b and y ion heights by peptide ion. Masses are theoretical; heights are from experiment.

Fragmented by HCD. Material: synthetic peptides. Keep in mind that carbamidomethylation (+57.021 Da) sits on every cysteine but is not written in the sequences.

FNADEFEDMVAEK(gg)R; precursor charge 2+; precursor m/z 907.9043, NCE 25
productMz=175.119 abundance=200 ann=y(1) | productMz=262.119 abundance=540 ann=b(2) | productMz=333.156 abundance=220 ann=b(3) | productMz=417.257 abundance=330 ann=y(2) | productMz=448.183 abundance=270 ann=b(4) | productMz=546.299 abundance=410 ann=y(3) |
productMz=577.225 abundance=320 ann=b(5) | productMz=617.337 abundance=1000 ann=y(4) | productMz=684.317 abundance=60 ann=y(10)++ | productMz=716.405 abundance=530 ann=y(5) | productMz=724.294 abundance=150 ann=b(6) | productMz=741.830 abundance=100 ann=y(11)++ |
productMz=777.349 abundance=550 ann=y(12)++ | productMz=834.370 abundance=190 ann=y(13)++ | productMz=847.445 abundance=480 ann=y(6) | productMz=853.336 abundance=100 ann=b(7) | productMz=962.472 abundance=870 ann=y(7) | productMz=968.363 abundance=180 ann=b(8) |
productMz=1091.515 abundance=890 ann=y(8) | productMz=1099.404 abundance=120 ann=b(9) | productMz=1198.472 abundance=140 ann=b(10) | productMz=1238.583 abundance=960 ann=y(9) | productMz=1269.509 abundance=70 ann=b(11) | productMz=1367.626 abundance=410 ann=y(10) |
productMz=1398.552 abundance=60 ann=b(12) | productMz=1482.653 abundance=380 ann=y(11) | productMz=1553.690 abundance=210 ann=y(12) | productMz=1640.690 abundance=50 ann=b(13)

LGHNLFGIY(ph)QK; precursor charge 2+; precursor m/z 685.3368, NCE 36
productMz=147.113 abundance=500 ann=y(1) | productMz=171.113 abundance=20 ann=b(2) | productMz=275.171 abundance=140 ann=y(2) | productMz=308.172 abundance=790 ann=b(3) | productMz=422.215 abundance=600 ann=b(4) | productMz=518.201 abundance=1000 ann=y(3) |
productMz=535.299 abundance=250 ann=b(5) | productMz=600.284 abundance=290 ann=y(9)++ | productMz=628.795 abundance=90 ann=y(10)++ | productMz=631.285 abundance=160 ann=y(4) | productMz=682.367 abundance=270 ann=b(6) | productMz=688.307 abundance=830 ann=y(5) |
productMz=739.389 abundance=240 ann=b(7) | productMz=835.375 abundance=760 ann=y(6) | productMz=852.473 abundance=150 ann=b(8) | productMz=948.459 abundance=370 ann=y(7) | productMz=1062.502 abundance=340 ann=y(8) | productMz=1095.502 abundance=40 ann=b(9)

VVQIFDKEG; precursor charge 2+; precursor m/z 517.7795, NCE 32
productMz=199.144 abundance=807 ann=b(2) | productMz=298.140 abundance=250 ann=y(5)++ | productMz=327.203 abundance=739 ann=b(3) | productMz=333.177 abundance=659 ann=y(3) | productMz=448.204 abundance=580 ann=y(4) | productMz=595.272 abundance=1000 ann=y(5) |
productMz=708.356 abundance=636 ann=y(6) | productMz=836.415 abundance=580 ann=y(7) | productMz=935.483 abundance=205 ann=y(8)

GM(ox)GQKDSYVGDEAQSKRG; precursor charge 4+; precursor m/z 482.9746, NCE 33
productMz=205.064 abundance=80 ann=b(2) | productMz=224.137 abundance=10 ann=y(4)++ | productMz=232.140 abundance=50 ann=y(2) | productMz=288.167 abundance=20 ann=y(5)++ | productMz=323.685 abundance=170 ann=y(6)++ | productMz=360.235 abundance=70 ann=y(3) |
productMz=388.206 abundance=210 ann=y(7)++ | productMz=390.144 abundance=20 ann=b(4) | productMz=445.720 abundance=180 ann=y(8)++ | productMz=447.267 abundance=370 ann=y(4) | productMz=474.231 abundance=1000 ann=y(9)++ | productMz=513.918 abundance=30 ann=y(14)+++ |
productMz=518.239 abundance=10 ann=b(5) | productMz=523.765 abundance=420 ann=y(10)++ | productMz=575.326 abundance=320 ann=y(5) | productMz=575.611 abundance=40 ann=y(16)+++ | productMz=605.297 abundance=50 ann=y(11)++ | productMz=633.266 abundance=40 ann=b(6) |
productMz=646.363 abundance=290 ann=y(6) | productMz=648.813 abundance=30 ann=y(12)++ | productMz=706.326 abundance=40 ann=y(13)++ | productMz=720.298 abundance=120 ann=b(7) | productMz=770.374 abundance=60 ann=y(14)++ | productMz=775.406 abundance=100 ann=y(7) |
productMz=883.361 abundance=120 ann=b(8) | productMz=890.433 abundance=40 ann=y(8) | productMz=947.454 abundance=200 ann=y(9) | productMz=1046.522 abundance=30 ann=y(10)

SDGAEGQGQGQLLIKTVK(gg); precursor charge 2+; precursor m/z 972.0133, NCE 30
productMz=203.066 abundance=50 ann=b(2) | productMz=260.088 abundance=270 ann=b(3) | productMz=261.156 abundance=980 ann=y(1) | productMz=331.125 abundance=180 ann=b(4) | productMz=360.224 abundance=430 ann=y(2) | productMz=460.167 abundance=150 ann=b(5) |
productMz=461.272 abundance=290 ann=y(3) | productMz=517.189 abundance=60 ann=b(6) | productMz=589.367 abundance=1000 ann=y(4) | productMz=645.247 abundance=120 ann=b(7) | productMz=702.269 abundance=70 ann=b(8) | productMz=702.451 abundance=370 ann=y(5) |
productMz=742.433 abundance=50 ann=y(13)++ | productMz=806.954 abundance=30 ann=y(14)++ | productMz=815.535 abundance=250 ann=y(6) | productMz=830.328 abundance=80 ann=b(9) | productMz=870.984 abundance=60 ann=y(16)++ | productMz=928.619 abundance=170 ann=y(7) |
productMz=1015.408 abundance=80 ann=b(11) | productMz=1056.678 abundance=50 ann=y(8) | productMz=1113.699 abundance=270 ann=y(9) | productMz=1128.492 abundance=80 ann=b(12) | productMz=1298.779 abundance=270 ann=y(11) | productMz=1354.660 abundance=60 ann=b(14) |
productMz=1483.859 abundance=150 ann=y(13) | productMz=1583.802 abundance=40 ann=b(16) | productMz=1682.871 abundance=30 ann=b(17)

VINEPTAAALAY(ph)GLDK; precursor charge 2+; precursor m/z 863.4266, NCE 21
productMz=147.113 abundance=30 ann=y(1) | productMz=213.160 abundance=160 ann=b(2) | productMz=262.140 abundance=40 ann=y(2) | productMz=327.203 abundance=240 ann=b(3) | productMz=432.245 abundance=100 ann=y(4) | productMz=456.245 abundance=710 ann=b(4) |
productMz=553.298 abundance=20 ann=b(5) | productMz=635.808 abundance=310 ann=y(12)++ | productMz=654.346 abundance=40 ann=b(6) | productMz=675.275 abundance=120 ann=y(5) | productMz=700.329 abundance=70 ann=y(13)++ | productMz=725.383 abundance=120 ann=b(7) |
productMz=746.312 abundance=190 ann=y(6) | productMz=757.350 abundance=660 ann=y(14)++ | productMz=796.420 abundance=120 ann=b(8) | productMz=813.892 abundance=80 ann=y(15)++ | productMz=859.396 abundance=160 ann=y(7) | productMz=867.457 abundance=90 ann=b(9) |
productMz=930.433 abundance=220 ann=y(8) | productMz=980.541 abundance=80 ann=b(10) | productMz=1001.470 abundance=210 ann=y(9) | productMz=1051.578 abundance=50 ann=b(11) | productMz=1072.507 abundance=80 ann=y(10) | productMz=1173.555 abundance=50 ann=y(11) |
productMz=1270.608 abundance=1000 ann=y(12) | productMz=1294.608 abundance=40 ann=b(12) | productMz=1399.651 abundance=90 ann=y(13) | productMz=1464.713 abundance=20 ann=b(14) | productMz=1513.693 abundance=100 ann=y(14) | productMz=1579.740 abundance=10 ann=b(15)

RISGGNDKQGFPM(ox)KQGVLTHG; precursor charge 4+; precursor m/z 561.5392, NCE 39
productMz=213.098 abundance=1000 ann=y(2) | productMz=270.192 abundance=120 ann=b(2) | productMz=314.146 abundance=370 ann=y(3) | productMz=357.224 abundance=130 ann=b(3) | productMz=414.246 abundance=130 ann=b(4) | productMz=414.720 abundance=40 ann=b(8)++ |
productMz=420.240 abundance=60 ann=y(8)++ | productMz=427.230 abundance=190 ann=y(4) | productMz=471.267 abundance=230 ann=b(5) | productMz=478.749 abundance=190 ann=b(9)++ | productMz=493.758 abundance=20 ann=y(9)++ | productMz=507.260 abundance=210 ann=b(10)++ |
productMz=526.298 abundance=60 ann=y(5) | productMz=542.284 abundance=140 ann=y(10)++ | productMz=573.286 abundance=30 ann=b(16)+++ | productMz=580.794 abundance=120 ann=b(11)++ | productMz=583.320 abundance=340 ann=y(6) | productMz=585.310 abundance=320 ann=b(6) |
productMz=615.819 abundance=40 ann=y(11)++ | productMz=700.337 abundance=990 ann=b(7) | productMz=711.378 abundance=80 ann=y(7) | productMz=828.432 abundance=220 ann=b(8) | productMz=839.473 abundance=110 ann=y(8) | productMz=1083.562 abundance=30 ann=y(10) |
productMz=1160.581 abundance=70 ann=b(11)

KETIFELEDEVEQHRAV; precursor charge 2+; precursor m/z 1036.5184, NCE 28
productMz=258.145 abundance=311 ann=b(2) | productMz=345.224 abundance=400 ann=y(3) | productMz=359.193 abundance=244 ann=b(3) | productMz=472.277 abundance=511 ann=b(4) | productMz=482.283 abundance=755 ann=y(4) | productMz=610.342 abundance=844 ann=y(5) |
productMz=619.345 abundance=289 ann=b(5) | productMz=739.385 abundance=778 ann=y(6) | productMz=748.388 abundance=667 ann=b(6) | productMz=800.884 abundance=178 ann=y(13)++ | productMz=838.453 abundance=400 ann=y(7) | productMz=857.426 abundance=333 ann=y(14)++ |
productMz=861.472 abundance=400 ann=b(7) | productMz=907.950 abundance=1000 ann=y(15)++ | productMz=942.460 abundance=978 ann=b(15)++ | productMz=967.496 abundance=978 ann=y(8) | productMz=972.471 abundance=800 ann=y(16)++ | productMz=977.979 abundance=889 ann=b(16)++ |
productMz=990.514 abundance=400 ann=b(8) | productMz=1082.522 abundance=889 ann=y(9) | productMz=1105.541 abundance=667 ann=b(9) | productMz=1211.565 abundance=689 ann=y(10) | productMz=1234.584 abundance=222 ann=b(10) | productMz=1324.649 abundance=600 ann=y(11) |
productMz=1333.652 abundance=267 ann=b(11) | productMz=1600.760 abundance=178 ann=y(13)

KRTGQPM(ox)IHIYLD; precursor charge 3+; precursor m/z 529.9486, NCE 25
productMz=134.045 abundance=290 ann=y(1) | productMz=247.129 abundance=330 ann=y(2) | productMz=286.169 abundance=20 ann=b(5)++ | productMz=408.213 abundance=20 ann=b(7)++ | productMz=410.192 abundance=60 ann=y(3) | productMz=509.257 abundance=80 ann=y(8)++ |
productMz=533.285 abundance=320 ann=b(9)++ | productMz=571.331 abundance=80 ann=b(5) | productMz=589.827 abundance=540 ann=b(10)++ | productMz=671.358 abundance=1000 ann=b(11)++ | productMz=727.900 abundance=410 ann=b(12)++ | productMz=773.419 abundance=10 ann=y(6) |
productMz=1017.507 abundance=20 ann=y(8)

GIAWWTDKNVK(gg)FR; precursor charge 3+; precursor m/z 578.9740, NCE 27
productMz=171.113 abundance=200 ann=b(2) | productMz=175.119 abundance=30 ann=y(1) | productMz=242.150 abundance=100 ann=b(3) | productMz=322.187 abundance=40 ann=y(2) | productMz=332.200 abundance=20 ann=y(4)++ | productMz=428.229 abundance=40 ann=b(4) |
productMz=453.269 abundance=30 ann=y(6)++ | productMz=510.783 abundance=40 ann=y(7)++ | productMz=561.307 abundance=230 ann=y(8)++ | productMz=564.325 abundance=130 ann=y(3) | productMz=654.346 abundance=690 ann=y(9)++ | productMz=663.394 abundance=30 ann=y(4) |
productMz=715.356 abundance=30 ann=b(6) | productMz=747.386 abundance=440 ann=y(10)++ | productMz=777.437 abundance=60 ann=y(5) | productMz=782.905 abundance=1000 ann=y(11)++ | productMz=905.532 abundance=30 ann=y(6) | productMz=1020.559 abundance=20 ann=y(7) |
productMz=1121.606 abundance=50 ann=y(8)

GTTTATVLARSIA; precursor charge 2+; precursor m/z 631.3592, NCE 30
productMz=159.076 abundance=80 ann=b(2) | productMz=203.139 abundance=40 ann=y(2) | productMz=260.124 abundance=10 ann=b(3) | productMz=290.171 abundance=30 ann=y(3) | productMz=361.172 abundance=40 ann=b(4) | productMz=432.209 abundance=70 ann=b(5) |
productMz=446.272 abundance=190 ann=y(4) | productMz=486.777 abundance=40 ann=b(10)++ | productMz=517.309 abundance=430 ann=y(5) | productMz=530.293 abundance=20 ann=b(11)++ | productMz=533.257 abundance=40 ann=b(6) | productMz=630.393 abundance=770 ann=y(6) |
productMz=632.325 abundance=20 ann=b(7) | productMz=729.462 abundance=440 ann=y(7) | productMz=745.409 abundance=10 ann=b(8) | productMz=830.509 abundance=1000 ann=y(8) | productMz=901.547 abundance=500 ann=y(9) | productMz=972.547 abundance=70 ann=b(10) |
productMz=1002.594 abundance=200 ann=y(10) | productMz=1059.579 abundance=150 ann=b(11) | productMz=1103.642 abundance=70 ann=y(11)

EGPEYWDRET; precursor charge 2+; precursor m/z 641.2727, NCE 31
productMz=120.066 abundance=90 ann=y(1) | productMz=187.071 abundance=40 ann=b(2) | productMz=284.124 abundance=110 ann=b(3) | productMz=405.209 abundance=170 ann=y(3) | productMz=413.167 abundance=50 ann=b(4) | productMz=435.193 abundance=20 ann=y(6)++ |
productMz=520.236 abundance=410 ann=y(4) | productMz=548.241 abundance=600 ann=y(8)++ | productMz=576.230 abundance=30 ann=b(5) | productMz=576.751 abundance=60 ann=y(9)++ | productMz=706.315 abundance=1000 ann=y(5) | productMz=869.379 abundance=600 ann=y(6) |
productMz=998.421 abundance=120 ann=y(7) | productMz=1095.474 abundance=50 ann=y(8) | productMz=1152.496 abundance=20 ann=y(9)

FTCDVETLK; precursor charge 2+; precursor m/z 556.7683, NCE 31
productMz=147.113 abundance=100 ann=y(1) | productMz=249.123 abundance=230 ann=b(2) | productMz=260.197 abundance=70 ann=y(2) | productMz=361.245 abundance=170 ann=y(3) | productMz=432.710 abundance=170 ann=y(7)++ | productMz=483.234 abundance=140 ann=y(8)++ |
productMz=490.287 abundance=150 ann=y(4) | productMz=524.181 abundance=20 ann=b(4) | productMz=589.356 abundance=210 ann=y(5) | productMz=704.383 abundance=400 ann=y(6) | productMz=864.413 abundance=1000 ann=y(7) | productMz=965.461 abundance=400 ann=y(8)

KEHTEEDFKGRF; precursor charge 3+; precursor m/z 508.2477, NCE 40
productMz=166.086 abundance=21 ann=y(1) | productMz=254.156 abundance=229 ann=y(4)++ | productMz=258.145 abundance=73 ann=b(2) | productMz=313.151 abundance=21 ann=b(5)++ | productMz=322.187 abundance=31 ann=y(2) | productMz=327.690 abundance=396 ann=y(5)++ |
productMz=377.672 abundance=10 ann=b(6)++ | productMz=379.209 abundance=1000 ann=y(3) | productMz=385.203 abundance=42 ann=y(6)++ | productMz=395.204 abundance=104 ann=b(3) | productMz=435.185 abundance=42 ann=b(7)++ | productMz=449.725 abundance=31 ann=y(7)++ |
productMz=496.251 abundance=31 ann=b(4) | productMz=507.304 abundance=802 ann=y(4) | productMz=514.246 abundance=31 ann=y(8)++ | productMz=564.770 abundance=83 ann=y(9)++ | productMz=625.294 abundance=52 ann=b(5) | productMz=633.299 abundance=104 ann=y(10)++ |
productMz=654.372 abundance=323 ann=y(5) | productMz=697.820 abundance=21 ann=y(11)++ | productMz=754.337 abundance=21 ann=b(6) | productMz=769.399 abundance=167 ann=y(6) | productMz=869.364 abundance=104 ann=b(7) | productMz=898.442 abundance=146 ann=y(7) |
productMz=1027.484 abundance=135 ann=y(8) | productMz=1128.532 abundance=188 ann=y(9)